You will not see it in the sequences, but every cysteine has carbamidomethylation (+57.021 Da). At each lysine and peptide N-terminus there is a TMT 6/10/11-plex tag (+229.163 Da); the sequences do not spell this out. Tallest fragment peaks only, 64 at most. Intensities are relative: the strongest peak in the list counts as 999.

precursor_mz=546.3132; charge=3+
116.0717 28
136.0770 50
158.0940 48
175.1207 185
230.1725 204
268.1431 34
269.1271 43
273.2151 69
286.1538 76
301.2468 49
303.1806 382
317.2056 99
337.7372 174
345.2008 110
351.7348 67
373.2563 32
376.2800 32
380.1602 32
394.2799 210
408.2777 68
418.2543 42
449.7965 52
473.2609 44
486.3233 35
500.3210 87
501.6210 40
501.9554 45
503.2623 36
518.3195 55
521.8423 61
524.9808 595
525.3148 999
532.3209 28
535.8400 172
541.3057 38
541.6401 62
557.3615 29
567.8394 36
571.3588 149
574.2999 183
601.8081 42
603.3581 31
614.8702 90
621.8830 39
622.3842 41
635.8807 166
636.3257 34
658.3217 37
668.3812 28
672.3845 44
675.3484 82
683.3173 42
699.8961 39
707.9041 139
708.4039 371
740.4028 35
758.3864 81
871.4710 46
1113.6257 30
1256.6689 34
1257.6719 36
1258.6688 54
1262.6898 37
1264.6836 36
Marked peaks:
158.0940 → y1-NH3
175.1207 → y1
230.1725 → whole tag
286.1538 → y2-NH3
303.1806 → y2
317.2056 → a1
345.2008 → b1
351.7348 → b2 2+
408.2777 → b3 2+
503.2623 → y4
524.9808 → parent-CH4SO 3+
525.3148 → parent-CH4SO 3+ M+1
532.3209 → b5 2+
567.8394 → b6 2+
574.2999 → y5
603.3581 → b7 2+
658.3217 → y6-NH3
675.3484 → y6
758.3864 → y7-CH4SO
871.4710 → y8-CH4SO
Top hit: DKLM[Oxidation]TAAEQR - confident
Molecular formula: C63[13C]8H123N17[15N]2O22S
Calculated mass: 1635.9020 Da
Intensity explained: 53%
Bond coverage: 9 of 9
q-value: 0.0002
Organism: Desulfitobacterium hafniense
Measured neutral mass: 1635.918 Da
Residues the ladder does not order: none

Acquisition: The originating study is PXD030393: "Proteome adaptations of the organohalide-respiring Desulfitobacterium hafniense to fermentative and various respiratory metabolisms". Source organism: Desulfitobacterium hafniense DCB-2. Conditions of this sample: strain: DCB-2; material: cells; extract: OFF-Gel peptide fraction; fraction: 07. Digestion was done with trypsin. MS2 spectra: HCD, acquired on Orbitrap Fusion Lumos.